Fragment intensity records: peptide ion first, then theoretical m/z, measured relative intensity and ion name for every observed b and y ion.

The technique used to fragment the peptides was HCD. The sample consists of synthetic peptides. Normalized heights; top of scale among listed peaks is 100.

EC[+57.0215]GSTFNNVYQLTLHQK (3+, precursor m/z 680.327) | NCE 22
{275.171, 4} = y2
{290.081, 13} = b2
{412.230, 5} = y3
{434.134, 1} = b4
{515.788, 7} = y8(2+)
{525.314, 2} = y4
{622.343, 7} = y10(2+)
{626.362, 5} = y5
{679.365, 30} = y11(2+)
{739.446, 6} = y6
{752.899, 56} = y12(2+)
{803.423, 67} = y13(2+)
{846.939, 20} = y14(2+)
{875.450, 100} = y15(2+)
{1009.404, 2} = b9
{1030.568, 12} = y8

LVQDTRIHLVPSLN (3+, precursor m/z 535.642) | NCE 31
{133.061, 100} = y1
{213.160, 8} = b2
{246.145, 7} = y2
{341.218, 2} = b3
{430.230, 7} = y4
{456.245, 2} = b4
{482.272, 47} = b8(2+)
{524.817, 9} = y9(2+)
{538.814, 66} = b9(2+)
{575.341, 3} = y10(2+)
{588.348, 69} = b10(2+)
{636.875, 4} = b11(2+)
{680.391, 25} = b12(2+)
{696.883, 2} = y12(2+)
{713.394, 2} = b6
{736.933, 2} = b13(2+)
{826.478, 4} = b7
{963.537, 12} = b8
{1076.621, 5} = b9
{1175.690, 21} = b10

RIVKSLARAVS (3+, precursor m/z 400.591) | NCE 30
{106.050, 40} = y1
{205.118, 3} = y2
{270.192, 23} = b2
{292.698, 31} = b5(2+)
{308.692, 4} = y6(2+)
{349.240, 5} = b6(2+)
{369.261, 61} = b3
{432.257, 11} = y4
{462.809, 11} = b8(2+)
{497.356, 71} = b4
{503.294, 100} = y5
{547.861, 18} = b10(2+)
{584.388, 6} = b5
{616.378, 51} = y6
{703.410, 76} = y7
{831.505, 4} = y8

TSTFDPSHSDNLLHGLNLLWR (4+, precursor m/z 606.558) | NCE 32
{175.119, 14} = y1
{189.087, 41} = b2
{361.198, 7} = y2
{474.282, 9} = y3
{504.791, 52} = y8(2+)
{561.333, 4} = y9(2+)
{563.306, 24} = y14(3+)
{587.366, 5} = y4
{592.316, 13} = y15(3+)
{617.875, 2} = y10(2+)
{624.667, 100} = y16(3+)
{663.010, 41} = y17(3+)
{674.896, 10} = y11(2+)
{701.409, 18} = y5
{712.032, 28} = y18(3+)
{732.410, 5} = y12(2+)
{745.715, 43} = y19(3+)
{774.726, 20} = y20(3+)
{775.926, 34} = y13(2+)
{814.493, 10} = y6
{844.455, 21} = y14(2+)
{871.515, 65} = y7
{887.971, 13} = y15(2+)
{936.497, 39} = y16(2+)
{994.011, 14} = y17(2+)
{1008.574, 33} = y8
{1067.545, 3} = y18(2+)
{1121.658, 7} = y9
{1348.785, 3} = y11

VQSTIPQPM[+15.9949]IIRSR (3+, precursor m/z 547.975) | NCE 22
{228.134, 23} = b2
{315.166, 2} = b3
{529.298, 2} = b5
{557.313, 35} = y9(2+)
{613.856, 5} = y10(2+)
{664.379, 11} = y11(2+)
{707.895, 100} = y12(2+)
{771.925, 2} = y13(2+)

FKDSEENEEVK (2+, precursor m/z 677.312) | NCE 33
{147.113, 19} = y1
{246.181, 18} = y2
{276.171, 24} = b2
{375.224, 5} = y3
{391.198, 16} = b3
{478.230, 2} = b4
{504.266, 4} = y4
{554.725, 2} = b9(2+)
{603.778, 38} = y10(2+)
{607.272, 2} = b5
{618.309, 8} = y5
{736.315, 2} = b6
{747.352, 10} = y6
{876.395, 8} = y7
{963.427, 31} = y8
{979.400, 7} = b8
{1078.453, 100} = y9
{1108.443, 11} = b9
{1207.511, 5} = b10

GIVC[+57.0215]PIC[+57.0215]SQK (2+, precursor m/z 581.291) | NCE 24
{147.113, 6} = y1
{171.113, 19} = b2
{270.181, 21} = b3
{362.203, 5} = y3
{366.689, 2} = y6(2+)
{430.212, 12} = b4
{446.704, 36} = y7(2+)
{496.239, 36} = y8(2+)
{522.234, 7} = y4
{527.265, 1} = b5
{552.781, 4} = y9(2+)
{635.318, 2} = y5
{640.349, 3} = b6
{732.371, 100} = y6
{800.379, 2} = b7
{892.402, 56} = y7
{991.470, 21} = y8
{1015.470, 1} = b9

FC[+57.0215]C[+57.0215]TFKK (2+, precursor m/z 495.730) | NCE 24
{147.113, 30} = y1
{275.208, 10} = y2
{308.106, 44} = b2
{342.181, 2} = y5(2+)
{422.196, 60} = y6(2+)
{422.276, 8} = y3
{468.137, 6} = b3
{523.324, 14} = y4
{569.185, 7} = b4
{683.354, 100} = y5
{716.253, 8} = b5
{843.385, 43} = y6

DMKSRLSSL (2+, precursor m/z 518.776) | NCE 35
{132.102, 45} = y1
{219.134, 39} = y2
{247.075, 5} = b2
{395.743, 32} = y7(2+)
{409.713, 7} = b7(2+)
{453.229, 4} = b8(2+)
{461.263, 42} = y8(2+)
{575.351, 8} = y5
{662.383, 100} = y6
{790.478, 83} = y7
{818.419, 12} = b7

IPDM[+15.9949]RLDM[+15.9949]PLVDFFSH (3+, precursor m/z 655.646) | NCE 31
{156.077, 100} = y1
{211.144, 18} = b2
{243.109, 31} = y2
{269.126, 4} = y4(2+)
{326.171, 2} = b3
{390.177, 8} = y3
{429.213, 5} = b7(2+)
{481.243, 14} = y8(2+)
{502.731, 12} = b8(2+)
{537.246, 34} = y4
{551.257, 21} = b9(2+)
{607.799, 7} = b10(2+)
{629.308, 2} = b5
{652.273, 25} = y5
{657.333, 2} = b11(2+)
{714.847, 9} = b12(2+)
{742.392, 3} = b6
{751.341, 32} = y6
{788.381, 9} = b13(2+)
{820.384, 6} = y13(2+)
{857.419, 4} = b7
{864.425, 6} = y7
{877.897, 12} = y14(2+)
{926.424, 27} = y15(2+)
{961.478, 16} = y8
{1004.454, 7} = b8
{1108.513, 4} = y9